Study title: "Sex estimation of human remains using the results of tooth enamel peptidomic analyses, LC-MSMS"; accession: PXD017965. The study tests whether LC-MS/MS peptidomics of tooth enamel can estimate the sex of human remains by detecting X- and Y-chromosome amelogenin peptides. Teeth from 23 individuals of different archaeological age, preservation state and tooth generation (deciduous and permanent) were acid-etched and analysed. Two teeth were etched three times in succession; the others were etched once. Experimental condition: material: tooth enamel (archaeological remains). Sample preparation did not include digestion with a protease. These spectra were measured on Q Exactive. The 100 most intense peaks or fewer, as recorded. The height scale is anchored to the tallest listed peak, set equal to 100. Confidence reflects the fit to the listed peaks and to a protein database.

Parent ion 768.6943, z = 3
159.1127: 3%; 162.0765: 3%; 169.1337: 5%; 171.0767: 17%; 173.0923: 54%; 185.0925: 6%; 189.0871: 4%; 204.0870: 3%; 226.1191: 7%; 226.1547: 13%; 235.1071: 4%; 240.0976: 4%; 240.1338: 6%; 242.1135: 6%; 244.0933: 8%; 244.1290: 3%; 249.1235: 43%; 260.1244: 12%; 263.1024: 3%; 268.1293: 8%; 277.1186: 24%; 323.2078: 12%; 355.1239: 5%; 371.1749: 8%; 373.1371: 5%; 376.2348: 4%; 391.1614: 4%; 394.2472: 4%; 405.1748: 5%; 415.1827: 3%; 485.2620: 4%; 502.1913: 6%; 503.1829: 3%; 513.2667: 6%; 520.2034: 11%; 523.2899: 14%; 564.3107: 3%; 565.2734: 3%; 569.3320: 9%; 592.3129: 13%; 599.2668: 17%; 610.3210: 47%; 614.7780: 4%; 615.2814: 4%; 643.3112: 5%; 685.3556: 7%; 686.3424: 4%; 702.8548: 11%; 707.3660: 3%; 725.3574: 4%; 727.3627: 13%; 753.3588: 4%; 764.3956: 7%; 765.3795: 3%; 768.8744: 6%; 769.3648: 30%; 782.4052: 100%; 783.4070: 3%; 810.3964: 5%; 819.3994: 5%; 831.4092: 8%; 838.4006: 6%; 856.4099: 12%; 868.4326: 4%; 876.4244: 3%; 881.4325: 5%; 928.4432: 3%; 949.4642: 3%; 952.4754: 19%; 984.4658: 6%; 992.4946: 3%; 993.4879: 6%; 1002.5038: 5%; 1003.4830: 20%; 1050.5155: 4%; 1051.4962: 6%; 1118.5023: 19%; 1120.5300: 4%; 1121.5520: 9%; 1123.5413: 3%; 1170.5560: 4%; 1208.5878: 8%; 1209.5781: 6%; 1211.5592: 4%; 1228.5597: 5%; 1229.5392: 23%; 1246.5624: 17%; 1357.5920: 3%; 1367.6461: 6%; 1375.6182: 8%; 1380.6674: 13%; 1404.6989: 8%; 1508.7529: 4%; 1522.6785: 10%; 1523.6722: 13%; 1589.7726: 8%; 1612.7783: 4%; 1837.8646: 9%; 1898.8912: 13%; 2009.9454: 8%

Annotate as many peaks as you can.
173.0923	y2 +PG
260.1244	y3 +S
685.3556	y7
782.4052	y8 +P
1380.6674	y13
1508.7529	y14 +K
819.3994	y15++ +E
277.1186	b2 +FE
405.1748	b3 +Q
520.2034	b4 +D
1522.6785	b12
242.1135	y3-H2O
764.3956	y8-H2O
765.3795	y8-NH3
810.3964	y15-H2O++
2009.9454	y18-H2O
502.1913	b4-H2O
503.1829	b4-NH3
1898.8912	b16-NH3
949.4642	b16-H2O++
249.1235	a2
323.2078	internal-PPK
355.1239	internal-EQD-H2O
373.1371	internal-EQD
391.1614	internal-QDF
394.2472	internal-PPKA
513.2667	internal-PKAES
523.2899	internal-PPKAE
599.2668	internal-PKEED
610.3210	internal-PPKAES
783.4070	y8 isotope
1523.6722	b12 isotope

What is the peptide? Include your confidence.
FEQDFEKPKEEDPPKAESPG, 99%